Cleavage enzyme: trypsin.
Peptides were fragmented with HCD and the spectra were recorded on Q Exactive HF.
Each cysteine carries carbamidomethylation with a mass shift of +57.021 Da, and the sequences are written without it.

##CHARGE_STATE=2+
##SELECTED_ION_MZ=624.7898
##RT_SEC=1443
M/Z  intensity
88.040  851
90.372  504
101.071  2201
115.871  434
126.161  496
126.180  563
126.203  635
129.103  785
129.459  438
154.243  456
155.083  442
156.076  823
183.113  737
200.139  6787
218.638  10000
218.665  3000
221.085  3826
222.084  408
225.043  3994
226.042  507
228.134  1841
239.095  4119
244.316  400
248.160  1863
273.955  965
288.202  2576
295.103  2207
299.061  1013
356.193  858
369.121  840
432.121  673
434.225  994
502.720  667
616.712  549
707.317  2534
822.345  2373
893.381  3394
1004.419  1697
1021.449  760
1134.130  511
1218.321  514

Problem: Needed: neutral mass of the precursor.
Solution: 1247.565 Da. Working: subtract the proton mass 1.00728 from the m/z, then multiply by 2.

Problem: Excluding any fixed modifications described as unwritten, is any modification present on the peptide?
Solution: Negative.

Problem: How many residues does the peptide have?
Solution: It has 12 residues.

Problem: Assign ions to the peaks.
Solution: imm. D 88.040; imm. Q 101.071; y1-H2O 129.103; a2 200.139; b2 228.134; y2 248.160; b3 356.193; y4 434.225; y7 707.317; y8 822.345; y9 893.381; y10-NH3 1004.419; y10 1021.449

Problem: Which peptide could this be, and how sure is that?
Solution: NLQADGSEGETK [99%]

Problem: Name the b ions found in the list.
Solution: b2 and b3.

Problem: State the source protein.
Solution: Uncharacterized protein, isoform F (Dmel\CG7255, Q2PDY3), residues 16 to 27; number of other genes with the same peptide: 1.